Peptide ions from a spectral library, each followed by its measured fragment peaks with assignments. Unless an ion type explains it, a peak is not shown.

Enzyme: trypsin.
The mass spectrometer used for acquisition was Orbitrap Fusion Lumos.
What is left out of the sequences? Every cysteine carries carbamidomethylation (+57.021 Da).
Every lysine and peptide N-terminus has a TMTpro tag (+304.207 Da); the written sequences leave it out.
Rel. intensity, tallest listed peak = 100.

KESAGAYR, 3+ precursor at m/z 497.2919
[
305.2153	9 <intact tag>
321.1548	40 <y2-NH3>
338.1824	15 <y2>
369.2614	12 <b1²⁺>
433.7835	19 <b2²⁺>
466.2401	17 <y4>
477.2998	17 <b3²⁺>
491.6218	8 <prec-NH3³⁺>
512.8150	24 <b4²⁺>
537.2766	13 <y5>
541.3288	96 <b5²⁺>
576.8467	100 <b6²⁺>
624.3077	70 <y6>
753.3503	35 <y7>
]
Confidence in the match: 99%

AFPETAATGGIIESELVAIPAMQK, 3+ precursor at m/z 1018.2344
[
169.0968	2 <int(PA)>
213.1602	1 <int(LV)>
243.1336	3 <int(IE)>
305.2137	2 <intact tag>
312.1552	2 <int(IES-H2O)>
328.1137	2 <int(ESE-H2O)>
330.1656	4 <int(IES)>
346.1239	2 <int(ESE)>
376.2514	6 <b1>
439.7560	8 <y5²⁺>
451.3195	12 <y1>
523.3190	16 <b2>
579.3761	9 <y2>
710.4164	10 <y3>
749.4167	7 <b4>
781.4550	4 <y4>
850.4598	7 <b5>
878.5073	100 <y5>
921.4963	14 <b6>
991.5927	12 <y6>
992.5279	17 <b7>
1062.6273	10 <y7>
1075.5742	2 <b8-H2O>
1093.5869	9 <b8>
1150.6101	5 <b9>
1161.6945	3 <y8>
1207.6251	18 <b10>
1274.7797	2 <y9>
1320.7120	17 <b11>
1433.7921	5 <b12>
1562.8400	3 <b13>
]
Confidence in the match: 99%

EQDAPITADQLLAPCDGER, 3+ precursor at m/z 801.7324
[
175.1186	8 <y1>
211.1438	5 <int(PI)>
244.0928	5 <int(QD)>
288.1187	8 <int(TAD)>
294.1807	18 <int(PIT-H2O)>
304.1626	3 <y2>
305.2155	5 <intact tag>
312.1913	10 <int(PIT)>
361.1820	28 <y3>
367.1501	8 <y6²⁺>
416.1769	7 <int(TADQ)>
434.2583	3 <b1>
498.2552	9 <int(PITAD)>
626.3148	7 <int(PITADQ)>
677.3417	28 <b3>
716.2704	5 <y6-NH3>
733.2919	69 <y6>
748.3793	100 <b4>
804.3290	48 <y7>
845.4326	6 <b5>
917.4117	45 <y8>
930.5223	7 <a6>
958.5167	38 <b6>
1030.5034	11 <y9>
1059.5663	7 <b7>
1130.6074	4 <b8>
1141.5275	5 <y10-NH3>
1245.6340	9 <b9>
1273.5804	6 <y11>
1373.6794	4 <b10>
]
Confidence in the match: 99%

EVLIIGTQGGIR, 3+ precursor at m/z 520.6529
[
305.2141	13 <intact tag>
402.2432	17 <y4>
406.2615	20 <a1>
434.2567	25 <b1>
530.3022	13 <y5>
533.3224	72 <b2>
631.3492	19 <y6>
646.4075	100 <b3>
670.3543	12 <y7-H2O>
688.3711	60 <y7>
759.4918	30 <b4>
801.4556	26 <y8>
]
Confidence in the match: 99%

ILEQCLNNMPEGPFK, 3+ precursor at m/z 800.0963
[
120.0806	27 <imm F>
284.1241	10 <int(PEG)>
305.2142	29 <intact tag>
348.2249	7 <y3²⁺>
390.3043	7 <a1>
418.2971	22 <b1>
451.3197	100 <y1>
489.7819	21 <y6²⁺>
531.3803	16 <b2>
660.4251	24 <b3>
695.4445	25 <y3>
752.4626	32 <y4>
788.4808	30 <b4>
881.5059	7 <y5>
948.5130	28 <b5>
978.5565	46 <y6>
1061.5951	9 <b6>
1175.6428	9 <b7>
1289.6755	6 <b8>
]
Confidence in the match: 99%

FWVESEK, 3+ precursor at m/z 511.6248
[
159.0915	12 <imm W>
189.0867	8 <int(ES-CO)>
199.0710	7 <int(ES-H2O)>
201.1229	2 <int(VE-CO)>
217.0818	5 <int(ES)>
226.1636	2 <y1²⁺>
229.1182	3 <int(VE)>
281.6795	8 <y2-H2O²⁺>
305.2142	13 <intact tag>
334.2004	1 <y3²⁺>
424.2882	12 <a1>
451.3203	67 <y1>
452.2833	84 <b1>
562.3526	11 <y2-H2O>
580.3638	24 <y2>
610.3672	24 <a2>
638.3622	100 <b2>
649.3836	3 <y3-H2O>
667.3945	41 <y3>
709.4350	9 <a3>
737.4303	34 <b3>
778.4258	11 <y4-H2O>
796.4373	17 <y4>
838.4763	2 <a4>
866.4730	8 <b4>
935.4926	3 <b5-H2O>
]
Confidence in the match: 99%